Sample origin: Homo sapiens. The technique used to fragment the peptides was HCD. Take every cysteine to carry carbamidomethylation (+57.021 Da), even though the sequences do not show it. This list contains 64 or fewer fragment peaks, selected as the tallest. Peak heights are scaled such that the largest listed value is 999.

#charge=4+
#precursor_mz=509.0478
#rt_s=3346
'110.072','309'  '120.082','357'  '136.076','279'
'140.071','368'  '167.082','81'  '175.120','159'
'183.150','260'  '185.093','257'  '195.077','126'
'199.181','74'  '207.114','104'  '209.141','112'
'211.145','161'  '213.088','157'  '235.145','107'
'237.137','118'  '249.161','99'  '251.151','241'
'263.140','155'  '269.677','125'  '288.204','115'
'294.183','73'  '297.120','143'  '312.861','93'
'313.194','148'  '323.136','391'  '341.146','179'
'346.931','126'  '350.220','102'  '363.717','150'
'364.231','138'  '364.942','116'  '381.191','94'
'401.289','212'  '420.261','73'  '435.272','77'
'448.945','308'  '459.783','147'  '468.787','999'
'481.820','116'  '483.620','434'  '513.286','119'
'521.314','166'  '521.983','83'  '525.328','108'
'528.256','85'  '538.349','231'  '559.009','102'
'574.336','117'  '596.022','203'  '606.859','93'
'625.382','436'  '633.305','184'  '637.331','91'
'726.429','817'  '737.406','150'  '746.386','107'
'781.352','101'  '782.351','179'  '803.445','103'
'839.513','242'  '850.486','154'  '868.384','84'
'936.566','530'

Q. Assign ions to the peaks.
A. 175.120 -> y1 | 288.204 -> y2 | 401.289 -> y3 | 538.349 -> y4 | 269.677 -> y4++ | 625.382 -> y5 | 313.194 -> y5++ | 726.429 -> y6 | 363.717 -> y6++ | 839.513 -> y7 | 420.261 -> y7++ | 936.566 -> y8 | 468.787 -> y8++ | 312.861 -> y8+++ | 525.328 -> y9++ | 606.859 -> y10++ | 483.620 -> y12+++ | 521.314 -> y13+++ | 559.009 -> y14+++ | 459.783 -> y8-H2O++ | 213.088 -> b2-H2O | 341.146 -> b3-H2O | 803.445 -> b7-H2O | 183.150 -> int LP-CO | 209.141 -> int HV-CO | 211.145 -> int LP | 235.145 -> int VY-CO | 237.137 -> int HV | 251.151 -> int IH | 263.140 -> int VY | 350.220 -> int IHV | 513.286 -> int IHVY | 110.072 -> imm H | 136.076 -> imm Y

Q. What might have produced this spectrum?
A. ETQLIHVYLPLTSHILR
Confidence in the match: 99%

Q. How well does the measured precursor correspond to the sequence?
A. The theoretical value, m/z 509.0440, yields a relative error of +7.4 ppm.

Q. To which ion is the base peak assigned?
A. At m/z 468.787 the ion is y8++, which denotes the last 8 residues (PLTSHILR), charge 2+.

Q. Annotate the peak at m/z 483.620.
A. The ion y12+++ gives the peak at m/z 483.620; it corresponds to the last 12 residues (HVYLPLTSHILR), charge 3+.